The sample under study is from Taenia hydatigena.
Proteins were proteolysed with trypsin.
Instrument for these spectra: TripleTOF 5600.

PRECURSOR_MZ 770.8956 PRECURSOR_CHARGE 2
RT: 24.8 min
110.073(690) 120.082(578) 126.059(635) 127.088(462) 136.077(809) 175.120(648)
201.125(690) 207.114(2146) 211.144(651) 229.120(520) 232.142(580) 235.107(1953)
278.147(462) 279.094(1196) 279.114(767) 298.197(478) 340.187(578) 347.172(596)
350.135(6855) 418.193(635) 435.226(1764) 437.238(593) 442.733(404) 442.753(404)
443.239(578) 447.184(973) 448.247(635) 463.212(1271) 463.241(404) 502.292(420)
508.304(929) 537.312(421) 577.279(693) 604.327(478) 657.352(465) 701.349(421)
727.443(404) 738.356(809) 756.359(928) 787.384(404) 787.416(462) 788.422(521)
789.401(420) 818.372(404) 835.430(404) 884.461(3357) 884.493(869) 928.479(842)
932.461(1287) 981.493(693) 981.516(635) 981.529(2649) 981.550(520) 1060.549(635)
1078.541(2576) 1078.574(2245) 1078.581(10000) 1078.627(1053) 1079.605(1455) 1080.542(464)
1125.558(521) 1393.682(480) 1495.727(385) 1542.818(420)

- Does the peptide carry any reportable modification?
  No, none.

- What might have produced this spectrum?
  AYDIPPPPLEVSDK - high

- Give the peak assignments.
  y4 448.247, y5 577.279, y7 787.416, y8 884.461, y8++ 442.733, y9 981.529, y10 1078.581, b2 235.107, b3 350.135, b4 463.212, y10-H2O 1060.549, a2 207.114, IP internal 211.144, PLE internal 340.187, PPLE internal 437.238, Imm-Y 136.077